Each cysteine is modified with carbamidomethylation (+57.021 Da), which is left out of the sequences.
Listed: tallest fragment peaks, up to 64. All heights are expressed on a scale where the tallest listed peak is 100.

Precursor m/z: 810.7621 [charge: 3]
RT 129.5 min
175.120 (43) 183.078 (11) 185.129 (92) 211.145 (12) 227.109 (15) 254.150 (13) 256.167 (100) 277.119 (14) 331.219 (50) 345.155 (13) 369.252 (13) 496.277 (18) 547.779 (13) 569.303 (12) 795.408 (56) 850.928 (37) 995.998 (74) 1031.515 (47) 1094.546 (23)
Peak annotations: 175.120 = y1 +R, 331.219 = y2 +R, 1094.546 = y9, 547.779 = y9++, 795.408 = y14++, 995.998 = y17++ +CLQ, 1031.515 = y18++ +A, 185.129 = b2 +LA, 256.167 = b3 +A, 369.252 = b4 +L, 850.928 = y15-NH3++, 496.277 = int PGLLD
Rank 1: LAALACLQPGLLDGFLMEADRR
Probability: 0.90
Could also be: none in contention
Modified residues: only the fixed ones; Monoisotopic mass: 2429.2559 Da; Share of listed intensity explained: 86%; Neutral mass: 2429.264 Da; Order taken from the database: L1-A2, C6-Q8, P9-D13, G14-D20

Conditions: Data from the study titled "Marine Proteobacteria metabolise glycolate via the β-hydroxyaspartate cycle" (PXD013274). Species of origin: Paracoccus denitrificans PD1222. Recorded for this sample: strain: PD1222; material: cells; time: mid-exponential phase; extract: SDS lysate, tryptic peptides (SP3). Digestion protease: trypsin. Instrument for these spectra: Q Exactive.